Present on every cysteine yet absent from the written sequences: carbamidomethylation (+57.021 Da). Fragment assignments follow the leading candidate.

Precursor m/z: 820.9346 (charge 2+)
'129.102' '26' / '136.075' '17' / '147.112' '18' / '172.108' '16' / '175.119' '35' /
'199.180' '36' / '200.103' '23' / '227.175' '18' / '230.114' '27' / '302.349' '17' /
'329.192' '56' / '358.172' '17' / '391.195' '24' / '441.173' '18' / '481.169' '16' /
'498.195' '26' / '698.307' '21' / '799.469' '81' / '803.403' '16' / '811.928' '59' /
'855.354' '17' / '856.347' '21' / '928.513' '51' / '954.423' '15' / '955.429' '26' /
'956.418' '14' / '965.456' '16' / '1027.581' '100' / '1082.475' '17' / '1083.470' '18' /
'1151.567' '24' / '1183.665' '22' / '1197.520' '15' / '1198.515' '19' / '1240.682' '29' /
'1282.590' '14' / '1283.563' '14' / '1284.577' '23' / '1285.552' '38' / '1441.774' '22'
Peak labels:
a2	172.108
y1	175.119
b2	200.103
y3	391.195
b5-NH3	441.173
b6-NH3	498.195
y7	799.469
prec-H2O^2+	811.928
y8	928.513
y9	1027.581
y11	1183.665
y12	1240.682
y14	1441.774
Possible peptides:
- QASNGGVVEPVLVSER, 0.99
Formula: C69H117N21O25
Monoisotopic mass: 1639.8529 Da
Mass error: +1.0 ppm
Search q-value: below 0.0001
Measured neutral mass: 1639.855 Da
Order taken from the database: Q1-A2, S3-N4, G6-V7, P10-V13, S14-E15

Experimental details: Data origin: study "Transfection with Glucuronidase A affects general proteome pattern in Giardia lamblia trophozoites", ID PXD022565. In terms of species, the sample is from Giardia duodenalis assemblage B. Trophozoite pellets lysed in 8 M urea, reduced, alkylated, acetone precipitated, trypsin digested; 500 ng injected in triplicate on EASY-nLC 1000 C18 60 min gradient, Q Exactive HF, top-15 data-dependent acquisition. Conditions of this sample: strain: WBC6; material: trophozoites; genotype: wild type (untransfected); medium: modified TYI-S-33. Digestion: trypsin. Setup: Q Exactive HF, HCD.